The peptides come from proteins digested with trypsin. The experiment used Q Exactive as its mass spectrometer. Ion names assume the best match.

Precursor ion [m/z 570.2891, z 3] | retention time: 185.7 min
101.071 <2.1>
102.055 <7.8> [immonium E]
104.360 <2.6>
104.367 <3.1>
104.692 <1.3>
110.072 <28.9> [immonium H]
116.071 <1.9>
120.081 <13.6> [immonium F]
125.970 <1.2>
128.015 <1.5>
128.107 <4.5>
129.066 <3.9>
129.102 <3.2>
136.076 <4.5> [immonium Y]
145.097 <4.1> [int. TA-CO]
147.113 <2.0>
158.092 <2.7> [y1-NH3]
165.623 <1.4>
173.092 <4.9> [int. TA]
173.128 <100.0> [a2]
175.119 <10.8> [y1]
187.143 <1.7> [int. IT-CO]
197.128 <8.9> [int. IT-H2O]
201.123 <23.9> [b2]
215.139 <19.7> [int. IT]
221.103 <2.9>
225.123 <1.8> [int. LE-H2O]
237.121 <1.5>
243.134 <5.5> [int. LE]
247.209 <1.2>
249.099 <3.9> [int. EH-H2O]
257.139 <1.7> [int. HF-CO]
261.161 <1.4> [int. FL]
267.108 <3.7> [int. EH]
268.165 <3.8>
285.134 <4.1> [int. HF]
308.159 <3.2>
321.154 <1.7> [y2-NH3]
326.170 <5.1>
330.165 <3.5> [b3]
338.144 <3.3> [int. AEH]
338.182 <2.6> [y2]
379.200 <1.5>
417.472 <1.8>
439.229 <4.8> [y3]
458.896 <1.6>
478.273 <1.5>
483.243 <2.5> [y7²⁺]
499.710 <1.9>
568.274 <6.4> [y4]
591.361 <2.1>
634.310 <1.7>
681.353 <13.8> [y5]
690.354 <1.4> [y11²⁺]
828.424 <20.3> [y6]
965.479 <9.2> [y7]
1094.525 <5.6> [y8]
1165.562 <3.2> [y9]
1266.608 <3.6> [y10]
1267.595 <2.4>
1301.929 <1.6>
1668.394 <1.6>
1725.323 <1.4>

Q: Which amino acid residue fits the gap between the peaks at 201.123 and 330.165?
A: The gap is 129.042, which matches glutamate (E), residue mass 129.043.

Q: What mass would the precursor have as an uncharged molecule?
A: 1707.845 Da = 3 × (m/z − 1.00728).

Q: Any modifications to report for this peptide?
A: No modifications to list.

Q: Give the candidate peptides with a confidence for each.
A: SLEITAEHFLETYR (confidence 0.99)

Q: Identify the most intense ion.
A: You are looking at a2 at m/z 173.128, which corresponds to the first 2 residues (SL), charge 1+, minus CO.

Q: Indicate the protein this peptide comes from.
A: Type III restriction enzyme (BB0913, A0A0H3LRK7), residues 156 to 169.